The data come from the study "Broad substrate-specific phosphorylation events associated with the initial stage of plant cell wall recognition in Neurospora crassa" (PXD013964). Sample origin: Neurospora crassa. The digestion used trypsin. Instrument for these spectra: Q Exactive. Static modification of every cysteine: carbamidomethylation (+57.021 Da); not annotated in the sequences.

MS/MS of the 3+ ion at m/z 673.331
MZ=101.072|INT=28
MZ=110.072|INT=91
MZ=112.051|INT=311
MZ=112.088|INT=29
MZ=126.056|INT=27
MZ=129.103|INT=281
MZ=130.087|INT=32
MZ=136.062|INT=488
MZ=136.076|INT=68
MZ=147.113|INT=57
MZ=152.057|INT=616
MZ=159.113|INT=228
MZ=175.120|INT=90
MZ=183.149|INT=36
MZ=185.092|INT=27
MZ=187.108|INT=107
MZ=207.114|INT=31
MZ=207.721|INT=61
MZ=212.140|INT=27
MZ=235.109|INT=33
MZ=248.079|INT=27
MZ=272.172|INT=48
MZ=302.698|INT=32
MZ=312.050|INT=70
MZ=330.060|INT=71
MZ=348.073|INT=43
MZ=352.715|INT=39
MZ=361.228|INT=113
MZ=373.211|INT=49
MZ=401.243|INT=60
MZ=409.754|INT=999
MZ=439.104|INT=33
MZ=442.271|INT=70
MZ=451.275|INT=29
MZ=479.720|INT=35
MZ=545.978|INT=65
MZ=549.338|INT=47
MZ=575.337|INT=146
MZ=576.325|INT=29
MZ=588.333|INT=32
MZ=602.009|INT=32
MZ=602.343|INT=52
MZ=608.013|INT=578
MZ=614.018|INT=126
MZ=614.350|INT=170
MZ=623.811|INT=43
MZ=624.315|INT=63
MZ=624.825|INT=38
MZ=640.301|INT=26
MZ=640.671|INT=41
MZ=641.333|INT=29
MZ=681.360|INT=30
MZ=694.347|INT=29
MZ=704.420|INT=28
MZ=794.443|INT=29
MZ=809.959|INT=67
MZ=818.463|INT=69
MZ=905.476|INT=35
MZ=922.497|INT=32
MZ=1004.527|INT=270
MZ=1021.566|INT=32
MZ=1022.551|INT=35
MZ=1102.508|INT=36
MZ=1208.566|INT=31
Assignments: 175.120 is y1 +R, 272.172 is y2 +P, 361.228 is y6++, 409.754 is y7++ +P, 187.108 is b2 +SV, 704.420 is y6-NH3, 352.715 is y6-NH3++, 401.243 is y7-NH3++, 451.275 is y8-H3PO4++, 549.338 is y10-H3PO4++, 1102.508 is b10-H3PO4, 159.113 is a2, 640.671 is precursor-H3PO4+++, 101.072 is imm Q, 112.088 is imm R-NH3
Interpretation: SVAS(+79.97)QNRPVT(+79.97)PPPRVPR [0.70] or S(+79.97)VASQNRPVT(+79.97)PPPRVPR [0.20]
The doubt is over which residue is modified.
Source protein: AMI1 protein (eat-3, Q7SDY4); Protein positions: 716-732